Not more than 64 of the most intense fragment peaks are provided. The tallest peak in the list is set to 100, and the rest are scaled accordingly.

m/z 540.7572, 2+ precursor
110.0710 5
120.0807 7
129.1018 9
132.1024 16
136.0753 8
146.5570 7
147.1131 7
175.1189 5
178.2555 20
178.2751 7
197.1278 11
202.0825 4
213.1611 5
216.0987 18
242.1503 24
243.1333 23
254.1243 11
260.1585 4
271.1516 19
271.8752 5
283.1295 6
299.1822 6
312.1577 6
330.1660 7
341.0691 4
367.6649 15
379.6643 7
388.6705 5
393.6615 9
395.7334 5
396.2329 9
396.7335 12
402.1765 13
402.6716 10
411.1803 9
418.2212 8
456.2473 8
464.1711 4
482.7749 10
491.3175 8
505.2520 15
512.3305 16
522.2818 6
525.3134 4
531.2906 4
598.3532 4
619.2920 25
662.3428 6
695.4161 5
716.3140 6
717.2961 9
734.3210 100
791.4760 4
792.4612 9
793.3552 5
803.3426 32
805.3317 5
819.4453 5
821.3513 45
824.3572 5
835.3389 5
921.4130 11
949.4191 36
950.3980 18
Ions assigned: imm. F at 120.0807 | y1 at 132.1024 | int(SN) at 202.0825 | int(SQ) at 216.0987 | y2-H2O at 242.1503 | y2-NH3 at 243.1333 | b2-NH3 at 254.1243 | y2 at 260.1585 | b2 at 271.1516 | y3-NH3 at 330.1660 | b6++ at 367.6649 | b7-H2O++ at 402.1765 | b7-NH3++ at 402.6716 | b7++ at 411.1803 | b3 at 418.2212 | b4 at 505.2520 | b5 at 619.2920 | b6-H2O at 716.3140 | b6-NH3 at 717.2961 | b6 at 734.3210 | a7 at 793.3552 | b7-H2O at 803.3426 | b7 at 821.3513 | a8 at 921.4130 | b8 at 949.4191
Top hit: NRFSNDSQL
Estimated confidence: confident
Modifications: none
Molecular formula: C44H69N15O17
Precursor mass error: +0.2 ppm
Explained intensity: 63%
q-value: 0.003
Source protein: E3 ubiquitin-protein ligase RNF115 (RNF115, Q9Y4L5)
Location: 290-298
Order not fixed by the main ion series: N1-R2

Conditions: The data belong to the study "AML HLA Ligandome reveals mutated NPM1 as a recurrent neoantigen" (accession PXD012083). The sample was obtained from Homo sapiens. Conditions of this sample: clinical group: acute myeloid leukemia; extract: HLA-bound peptides (immunoprecipitation). Undigested sample; no protease applied. The experiment used HCD for fragmentation.